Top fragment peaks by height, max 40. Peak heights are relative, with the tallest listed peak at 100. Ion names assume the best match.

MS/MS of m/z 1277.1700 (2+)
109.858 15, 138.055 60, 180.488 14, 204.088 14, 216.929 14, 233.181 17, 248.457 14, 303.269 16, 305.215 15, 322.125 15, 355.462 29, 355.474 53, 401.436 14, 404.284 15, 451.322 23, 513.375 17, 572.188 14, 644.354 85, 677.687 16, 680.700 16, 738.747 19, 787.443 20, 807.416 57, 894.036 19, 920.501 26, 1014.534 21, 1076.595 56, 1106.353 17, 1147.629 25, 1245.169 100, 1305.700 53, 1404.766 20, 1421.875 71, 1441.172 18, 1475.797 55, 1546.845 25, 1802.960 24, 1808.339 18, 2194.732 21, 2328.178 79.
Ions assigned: y5 = 644.354, y6 = 807.416, y7 = 920.501, y9 = 1076.595, y10 = 1147.629, y12 = 1305.700, y13 = 1404.766, y14 = 1475.797, y15 = 1546.845, y19 = 1802.960, b11-64 = 1014.534, precursor-64^2 = 1245.169, cleaved tag = 305.215
Likeliest peptide: (+304.21)-GAGGGM(+15.99)GAGAAAVASAGVIYPFQPR, probable, 90%
Precursor mass error: +4.9 ppm; Matched intensity: 46%; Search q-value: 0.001; Protein: Lysyl oxidase homolog 1 (Loxl1, P97873); Residues: 208-232; Order not shown by the fragments: G1-M6, G7-A10, A14-S15, G17-V18, P21-R25

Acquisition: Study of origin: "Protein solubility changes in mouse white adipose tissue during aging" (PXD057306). Taxonomy: Mus musculus. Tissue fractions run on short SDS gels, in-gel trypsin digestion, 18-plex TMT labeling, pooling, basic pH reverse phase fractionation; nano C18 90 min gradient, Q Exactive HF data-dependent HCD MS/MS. The sample: run type: fraction series; material: white adipose tissue; fraction: basic pH reverse phase fraction 40. Proteins were digested with trypsin. Fragmentation: HCD; instrument: Q Exactive HF.